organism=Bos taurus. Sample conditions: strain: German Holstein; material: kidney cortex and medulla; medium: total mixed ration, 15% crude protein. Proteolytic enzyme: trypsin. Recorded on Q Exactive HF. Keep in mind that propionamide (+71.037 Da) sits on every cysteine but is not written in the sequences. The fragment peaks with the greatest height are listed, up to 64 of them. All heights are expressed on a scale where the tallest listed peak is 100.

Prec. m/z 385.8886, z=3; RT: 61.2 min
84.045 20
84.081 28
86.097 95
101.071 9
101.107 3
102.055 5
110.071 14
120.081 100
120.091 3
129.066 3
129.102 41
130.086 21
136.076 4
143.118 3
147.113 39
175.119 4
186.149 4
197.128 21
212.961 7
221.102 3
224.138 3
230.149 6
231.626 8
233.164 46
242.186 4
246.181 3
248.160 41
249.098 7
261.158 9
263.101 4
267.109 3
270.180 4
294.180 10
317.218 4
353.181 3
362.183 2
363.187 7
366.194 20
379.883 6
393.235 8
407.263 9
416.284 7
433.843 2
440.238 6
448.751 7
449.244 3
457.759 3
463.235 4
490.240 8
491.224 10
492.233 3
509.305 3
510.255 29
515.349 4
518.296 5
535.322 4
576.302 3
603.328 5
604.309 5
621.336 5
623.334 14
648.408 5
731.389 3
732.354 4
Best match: QLEHLQLFK, 99%
Modified residues: none | Calculated mass: 1154.6448 Da | Precursor mass error: -0.7 ppm | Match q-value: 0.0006 | Taxon: Bos taurus | Order taken from the database: Q1-L2
Ions assigned: 147.113: y1, 294.180: y2, 407.263: y3, 535.322: y4, 648.408: y5, 393.235: y6^2, 457.759: y7^2, 621.336: b5, 129.102: y1-H2O, 130.086: y1-NH3, 518.296: y4-NH3, 448.751: y7-H2O^2, 449.244: y7-NH3^2, 224.138: b2-H2O, 353.181: b3-H2O, 490.240: b4-H2O, 491.224: b4-NH3, 603.328: b5-H2O, 604.309: b5-NH3, 731.389: b6-H2O, 366.194: b6-H2O^2, 101.071: a1, 379.883: precursor-H2O^3, 233.164: internal LF-CO, 249.098: internal EH-H2O, 261.158: internal LF, 267.109: internal EH, 84.045: immonium E-H2O, 84.081: immonium K-NH3, 86.097: immonium L/I, 101.107: immonium K, 102.055: immonium E, 110.071: immonium H, 120.081: immonium F